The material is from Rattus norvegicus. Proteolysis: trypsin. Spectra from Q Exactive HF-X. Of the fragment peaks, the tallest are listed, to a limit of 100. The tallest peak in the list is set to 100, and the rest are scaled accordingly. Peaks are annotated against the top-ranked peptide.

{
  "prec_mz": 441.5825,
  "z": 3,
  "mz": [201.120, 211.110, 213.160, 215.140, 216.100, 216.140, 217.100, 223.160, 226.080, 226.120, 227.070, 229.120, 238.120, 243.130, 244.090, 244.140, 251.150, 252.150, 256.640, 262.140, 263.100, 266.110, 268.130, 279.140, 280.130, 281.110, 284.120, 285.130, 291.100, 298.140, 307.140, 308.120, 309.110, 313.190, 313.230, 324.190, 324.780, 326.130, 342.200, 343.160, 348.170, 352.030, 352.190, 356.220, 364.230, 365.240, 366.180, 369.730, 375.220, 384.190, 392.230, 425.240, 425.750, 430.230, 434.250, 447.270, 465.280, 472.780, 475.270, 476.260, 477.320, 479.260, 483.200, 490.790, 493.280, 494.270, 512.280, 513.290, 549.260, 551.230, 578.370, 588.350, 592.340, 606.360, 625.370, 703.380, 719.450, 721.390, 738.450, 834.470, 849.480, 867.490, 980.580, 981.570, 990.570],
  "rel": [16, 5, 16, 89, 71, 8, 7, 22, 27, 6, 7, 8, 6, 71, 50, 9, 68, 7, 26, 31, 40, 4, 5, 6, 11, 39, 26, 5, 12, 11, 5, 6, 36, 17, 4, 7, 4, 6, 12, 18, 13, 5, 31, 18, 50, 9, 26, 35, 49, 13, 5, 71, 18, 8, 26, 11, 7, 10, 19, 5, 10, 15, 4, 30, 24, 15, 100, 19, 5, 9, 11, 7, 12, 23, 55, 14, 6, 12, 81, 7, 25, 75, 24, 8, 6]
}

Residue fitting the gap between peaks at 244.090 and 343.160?
Between the peaks lies a gap of 99.070, matching valine (V), for which the residue mass is 99.068.

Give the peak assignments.
213.160 -> int(VL), 216.100 -> a2, 226.080 -> b2-H2O, 227.070 -> b2-NH3, 229.120 -> int(EV), 244.090 -> b2, 251.150 -> int(LH), 256.640 -> y4++, 262.140 -> y2, 313.190 -> y5++, 324.190 -> int(EVL-H2O), 326.130 -> b3-NH3, 342.200 -> int(EVL), 343.160 -> b3, 356.220 -> int(LEL), 369.730 -> y6++, 375.220 -> y3, 425.240 -> y7-H2O++, 434.250 -> y7++, 477.320 -> int(LLHL), 479.260 -> int(LHLD), 490.790 -> y8++, 494.270 -> y4-H2O, 512.280 -> y4, 625.370 -> y5, 738.450 -> y6, 849.480 -> y7-H2O, 867.490 -> y7, 980.580 -> y8

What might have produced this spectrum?
NEVLELLHLDK [99%]

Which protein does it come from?
ATP-binding cassette, subfamily G (WHITE), member 3 (Abcg3l1, D4A896), residues 162 to 172 (other genes whose proteins hold it: 1).

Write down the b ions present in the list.
b2 and b3.

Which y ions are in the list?
y2, y3, y4, y5, y6, y7 and y8.

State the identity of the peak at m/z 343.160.
m/z 343.160, ion b3, the first 3 residues (NEV), charge 1+.